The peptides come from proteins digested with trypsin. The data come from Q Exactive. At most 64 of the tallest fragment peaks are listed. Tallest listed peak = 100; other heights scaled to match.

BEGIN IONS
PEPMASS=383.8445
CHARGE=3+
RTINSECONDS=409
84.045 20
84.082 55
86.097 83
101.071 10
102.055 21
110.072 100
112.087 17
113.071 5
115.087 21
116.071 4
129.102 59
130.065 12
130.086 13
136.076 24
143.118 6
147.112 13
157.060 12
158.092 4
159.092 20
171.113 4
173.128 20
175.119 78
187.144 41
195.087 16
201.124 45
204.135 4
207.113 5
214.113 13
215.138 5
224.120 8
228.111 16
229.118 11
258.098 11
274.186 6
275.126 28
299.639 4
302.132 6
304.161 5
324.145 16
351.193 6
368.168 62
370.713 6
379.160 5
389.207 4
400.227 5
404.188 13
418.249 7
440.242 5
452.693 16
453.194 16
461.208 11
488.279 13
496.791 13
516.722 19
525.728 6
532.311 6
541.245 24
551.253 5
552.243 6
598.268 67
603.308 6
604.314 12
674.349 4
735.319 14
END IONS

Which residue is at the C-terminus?
Arginine (R).

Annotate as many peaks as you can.
175.119 [y1 +R], 404.188 [y3 +ND], 541.245 [y4 +H], 598.268 [y5 +G], 299.639 [y5²⁺], 735.319 [y6 +H], 368.168 [y6²⁺], 461.208 [y7²⁺ +W], 525.728 [y8²⁺ +E], 229.118 [b2 +VE], 158.092 [y1-NH3], 452.693 [y7-NH3²⁺], 516.722 [y8-H2O²⁺], 201.124 [a2], 195.087 [HG internal], 324.145 [WH internal], 84.045 [immonium E-H2O], 102.055 [immonium E], 110.072 [immonium H], 112.087 [immonium R-NH3], 159.092 [immonium W], 453.194 [y7-NH3²⁺+i]

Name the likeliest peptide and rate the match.
VEWHGHNDR (0.99)

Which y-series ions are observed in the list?
y1, y3, y4, y5, y6, y7 and y8.

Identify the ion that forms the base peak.
You are looking at immonium H at m/z 110.072, which corresponds to the immonium ion of histidine.

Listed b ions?
b2.

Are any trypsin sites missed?
There are none.